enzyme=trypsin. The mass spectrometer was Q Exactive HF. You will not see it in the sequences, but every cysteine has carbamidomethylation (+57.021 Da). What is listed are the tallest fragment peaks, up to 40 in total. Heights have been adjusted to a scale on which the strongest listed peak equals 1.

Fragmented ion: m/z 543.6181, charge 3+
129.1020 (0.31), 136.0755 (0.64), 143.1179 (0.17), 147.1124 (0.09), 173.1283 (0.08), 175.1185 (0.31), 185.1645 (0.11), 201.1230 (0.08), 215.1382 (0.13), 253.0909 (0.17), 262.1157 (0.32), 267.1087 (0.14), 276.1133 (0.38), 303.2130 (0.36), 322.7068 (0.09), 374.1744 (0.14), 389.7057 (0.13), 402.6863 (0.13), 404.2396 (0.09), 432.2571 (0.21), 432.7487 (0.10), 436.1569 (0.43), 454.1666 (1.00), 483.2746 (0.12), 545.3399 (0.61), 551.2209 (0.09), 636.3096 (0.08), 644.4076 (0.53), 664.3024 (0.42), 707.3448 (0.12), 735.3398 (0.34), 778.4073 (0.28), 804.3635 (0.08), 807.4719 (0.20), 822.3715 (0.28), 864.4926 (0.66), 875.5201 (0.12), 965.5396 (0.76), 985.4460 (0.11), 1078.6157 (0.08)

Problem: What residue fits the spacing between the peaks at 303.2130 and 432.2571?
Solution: The interval measures 129.0441 and matches glutamate (E), residue mass 129.0426.

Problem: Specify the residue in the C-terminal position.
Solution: Arginine, written R.

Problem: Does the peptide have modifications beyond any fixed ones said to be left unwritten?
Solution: Modifications to report: none.

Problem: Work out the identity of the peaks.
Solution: b5 (454.17), y8 (965.54), y7 (864.49), immonium Y (136.08), y4 (545.34), y5 (644.41), b5-H2O (436.16), b7 (664.30), b6^2+ (276.11), y2 (303.21), y1 (175.12), b9 (822.37), y3 (432.26), y6 (807.47), b2 (253.09), b6-H2O^2+ (267.11), b8-H2O^2+ (374.17), b9-H2O^2+ (402.69), int. IT (215.14), y8^2+ (483.27), b10 (985.45), y7^2+ (432.75), y5^2+ (322.71), b6 (551.22), y6^2+ (404.24), y9 (1078.62), b9-H2O (804.36), a7 (636.31)

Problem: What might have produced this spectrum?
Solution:
* HDGGSPITGYVIEKR, secure, 99%

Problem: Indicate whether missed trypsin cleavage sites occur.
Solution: The sequence shows 1: after K14.

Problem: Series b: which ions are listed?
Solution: b2, b5, b6, b7, b9 and b10.

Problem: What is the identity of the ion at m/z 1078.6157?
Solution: The peak at m/z 1078.6157 comes from y9, that is, the last 9 residues (ITGYVIEKR), charge 1+.